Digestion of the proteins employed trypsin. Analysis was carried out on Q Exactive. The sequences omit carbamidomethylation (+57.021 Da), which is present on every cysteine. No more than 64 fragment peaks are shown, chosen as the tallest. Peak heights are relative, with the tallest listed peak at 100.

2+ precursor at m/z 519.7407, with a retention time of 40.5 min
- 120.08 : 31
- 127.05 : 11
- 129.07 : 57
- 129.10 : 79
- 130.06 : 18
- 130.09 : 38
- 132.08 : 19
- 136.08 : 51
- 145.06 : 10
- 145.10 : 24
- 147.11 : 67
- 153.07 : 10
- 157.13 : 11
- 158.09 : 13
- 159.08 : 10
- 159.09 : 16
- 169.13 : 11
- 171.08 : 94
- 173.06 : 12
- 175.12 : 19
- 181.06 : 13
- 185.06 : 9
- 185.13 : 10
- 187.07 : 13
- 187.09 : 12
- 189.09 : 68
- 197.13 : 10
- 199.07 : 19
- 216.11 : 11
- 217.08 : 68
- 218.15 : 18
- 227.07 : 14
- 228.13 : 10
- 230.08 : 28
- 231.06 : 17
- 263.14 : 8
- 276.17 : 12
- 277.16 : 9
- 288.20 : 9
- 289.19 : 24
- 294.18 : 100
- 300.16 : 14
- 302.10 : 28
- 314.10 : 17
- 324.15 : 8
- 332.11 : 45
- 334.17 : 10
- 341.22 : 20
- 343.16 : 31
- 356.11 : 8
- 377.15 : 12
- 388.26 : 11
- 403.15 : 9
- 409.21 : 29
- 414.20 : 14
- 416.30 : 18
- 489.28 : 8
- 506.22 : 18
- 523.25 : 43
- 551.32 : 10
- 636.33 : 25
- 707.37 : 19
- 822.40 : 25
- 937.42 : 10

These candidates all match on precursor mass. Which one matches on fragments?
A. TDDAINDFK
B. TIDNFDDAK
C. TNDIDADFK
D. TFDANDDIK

TDDAINDFK, candidate A.

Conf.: 99%
Fragment ions: 294.18 y(2), 129.10 y(1)-H2O, 189.09 a(2), 217.08 b(2), 147.11 y(1), 332.11 b(3), 523.25 y(4), 130.09 y(1)-NH3, 120.08 F immonium, 343.16 internal IND, 409.21 y(3), 230.08 internal ND, 302.10 internal DDA, 636.33 y(5), 822.40 y(7), 707.37 y(6), 199.07 b(2)-H2O, 506.22 y(4)-NH3, 314.10 b(3)-H2O, 231.06 internal DD, 414.20 internal DAIN, 300.16 internal DAI, 187.07 internal DA, 377.15 internal NDF, 276.17 y(2)-H2O, 157.13 internal AI-CO, 228.13 internal IN, 937.42 y(8), 159.08 internal DA-CO, 185.13 internal AI, 277.16 y(2)-NH3, 403.15 b(4)